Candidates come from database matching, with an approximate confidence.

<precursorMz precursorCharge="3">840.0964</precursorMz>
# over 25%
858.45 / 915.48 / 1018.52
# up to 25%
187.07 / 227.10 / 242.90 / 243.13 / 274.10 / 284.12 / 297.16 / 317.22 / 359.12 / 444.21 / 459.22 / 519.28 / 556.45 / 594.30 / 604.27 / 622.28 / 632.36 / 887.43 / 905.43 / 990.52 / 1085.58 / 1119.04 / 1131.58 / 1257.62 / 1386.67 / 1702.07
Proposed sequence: DASGKYPVSLIEGDGIGPEISDAVK picked at isotope +1, probability 0.90
Modified residues: none; Elemental formula: C110H177N27O40; Matched intensity: 94%; Bonds covered: 14 of 24; Stretches of unproven order: D1-A2, G4-K5, P7-S9, G13-D14, G15-I16, P18-E19, S21-D22, A23-K25
Marked peaks: y9 915.48 | b10 1018.52 | y8 858.45 | y11 1085.58 | b6 622.28 | y13 1257.62 | y5 519.28 | b9 905.43 | y14 1386.67 | y6 632.36 | internal-EGDG 359.12 | b9-H2O 887.43 | b2 187.07 | internal-IE 243.13 | y3 317.22 | b5 459.22 | b9-H2O++ 444.21 | b3 274.10 | internal-GPE 284.12 | b6-H2O 604.27 | a10 990.52 | internal-PE 227.10

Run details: Taxon: Verticillium dahliae JR2. The sample: strain: JR2; material: mycelium; medium: potato dextrose medium; time: 72 h growth; extract: GFP-Trap affinity pull-down. enzyme=trypsin. Acquisition was done on Q Exactive HF. Where isotope peaks gave a fragment's charge, it was converted to its singly charged m/z.